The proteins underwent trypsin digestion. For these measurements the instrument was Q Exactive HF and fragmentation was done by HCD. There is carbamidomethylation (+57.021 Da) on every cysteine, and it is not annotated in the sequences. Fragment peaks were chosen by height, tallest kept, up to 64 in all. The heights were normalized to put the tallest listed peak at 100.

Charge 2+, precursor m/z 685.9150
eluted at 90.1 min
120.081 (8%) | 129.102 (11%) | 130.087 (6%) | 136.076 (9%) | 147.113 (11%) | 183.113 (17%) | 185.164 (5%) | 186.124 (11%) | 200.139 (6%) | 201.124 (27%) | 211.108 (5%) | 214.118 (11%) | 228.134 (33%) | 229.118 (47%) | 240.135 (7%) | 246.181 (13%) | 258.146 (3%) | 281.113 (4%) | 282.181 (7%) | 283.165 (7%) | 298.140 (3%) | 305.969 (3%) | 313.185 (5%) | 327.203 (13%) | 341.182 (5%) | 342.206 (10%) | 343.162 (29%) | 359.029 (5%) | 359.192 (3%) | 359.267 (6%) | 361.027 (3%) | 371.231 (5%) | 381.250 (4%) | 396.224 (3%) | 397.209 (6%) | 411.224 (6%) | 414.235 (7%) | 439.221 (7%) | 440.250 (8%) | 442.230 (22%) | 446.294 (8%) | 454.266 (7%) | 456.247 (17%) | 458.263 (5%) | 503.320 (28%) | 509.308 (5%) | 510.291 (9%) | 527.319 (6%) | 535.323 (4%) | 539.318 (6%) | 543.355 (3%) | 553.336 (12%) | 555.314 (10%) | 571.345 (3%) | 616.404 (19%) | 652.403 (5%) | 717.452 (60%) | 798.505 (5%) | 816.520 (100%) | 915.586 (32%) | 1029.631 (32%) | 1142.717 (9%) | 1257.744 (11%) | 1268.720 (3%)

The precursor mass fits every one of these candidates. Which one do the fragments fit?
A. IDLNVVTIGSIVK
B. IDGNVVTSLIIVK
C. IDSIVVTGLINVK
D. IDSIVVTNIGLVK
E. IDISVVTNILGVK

A fits best. The b and y ion matches total 16 for A, 7 for B, 5 for C, 6 for D and 7 for E.

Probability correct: 99%
Fragment annotation:
mz,ion
129.102,y1-H2O
130.087,y1-NH3
147.113,y1
186.124,int NV-CO
200.139,int LN-CO
201.124,a2
211.108,b2-H2O
214.118,int NV
228.134,int LN
229.118,b2
240.135,int IGS-H2O
246.181,y2
258.146,int IGS
313.185,int NVV
327.203,int LNV
342.206,b3
343.162,int DLN
359.192,int TIGS
359.267,y3
371.231,int VTIG
414.235,int NVVT
439.221,b4-NH3
442.230,int DLNV
446.294,y4
456.247,b4
503.320,y5
527.319,a5
555.314,b5
616.404,y6
717.452,y7
798.505,y8-H2O
816.520,y8
915.586,y9
1029.631,y10
1142.717,y11
1257.744,y12